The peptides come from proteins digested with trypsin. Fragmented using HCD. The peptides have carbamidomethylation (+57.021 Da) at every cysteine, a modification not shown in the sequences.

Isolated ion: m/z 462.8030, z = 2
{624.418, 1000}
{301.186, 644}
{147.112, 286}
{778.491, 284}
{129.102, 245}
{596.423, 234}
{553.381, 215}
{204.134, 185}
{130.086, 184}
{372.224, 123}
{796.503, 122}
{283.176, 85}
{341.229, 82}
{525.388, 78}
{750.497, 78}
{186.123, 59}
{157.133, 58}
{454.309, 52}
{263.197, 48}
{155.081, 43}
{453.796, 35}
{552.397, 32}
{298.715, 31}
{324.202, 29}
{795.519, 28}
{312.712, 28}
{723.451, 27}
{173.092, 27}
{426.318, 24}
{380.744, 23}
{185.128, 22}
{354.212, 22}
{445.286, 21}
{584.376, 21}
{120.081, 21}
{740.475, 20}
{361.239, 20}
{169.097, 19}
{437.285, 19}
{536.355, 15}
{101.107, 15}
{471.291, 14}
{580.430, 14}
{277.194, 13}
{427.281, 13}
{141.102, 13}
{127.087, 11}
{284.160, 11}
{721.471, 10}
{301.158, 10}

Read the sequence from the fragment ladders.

The 2+ precursor ion, m/z 462.8030, has neutral mass 923.591 Da.

Stepping through the y ions from the C-terminus, beginning from water plus a proton (19.018):
y1 147.112: +128.094 = K
y2 204.134: +57.022 = G
y3 301.186: +97.052 = P
y4 372.224: +71.038 = A
y5 471.291: +99.067 = V
y6 584.376: +113.085 = L/I
y7 740.475: +156.099 = R
From the last y ion to the whole peptide (MH+): 184.12 = possibly A + L/I

From a start of one proton (1.007), the b ions read from the N-terminal end:
b2 185.128: +184.121 = possibly A + L/I
b3 341.229: +156.101 = R
b4 454.309: +113.080 = L/I
b5 553.381: +99.072 = V
b6 624.418: +71.037 = A
b7 721.471: +97.053 = P
b8 778.491: +57.020 = G
How far from the last b ion to MH+ minus water? 128.10 = K

What the steps support is <184.121>RLVAPGK; they leave the rest open. L is written for L/I.

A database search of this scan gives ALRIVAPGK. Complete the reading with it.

- AL: calculated 184.121, observed 184.121
Peptide mass: 923.592 Da (calculated).

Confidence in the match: very high, 99%
Fragment annotation: immonium K (101.107); internal PG-28 (127.087); y1-18 (129.102); y1-17 (130.086); internal AP-28 (141.102); y1 (147.112); internal PG (155.081); a2 (157.133); internal AP (169.097); b2 (185.128); y2-18 (186.123); y2 (204.134); b5^2 (277.194); y3-18 (283.176); y3-17 (284.160); y3 (301.186); b6^2 (312.712); b3-17 (324.202); b3 (341.229); y4-18 (354.212); b7^2 (361.239); y4 (372.224); b8-18^2 (380.744); a4 (426.318); y8^2 (427.281); b4-17 (437.285); precursor-18^2 (453.796); b4 (454.309); y5 (471.291); a5 (525.388); b5-17 (536.355); b5 (553.381); y6 (584.376); a6 (596.423); b6 (624.418); b7 (721.471); y7-17 (723.451); y7 (740.475); a8 (750.497); b8 (778.491)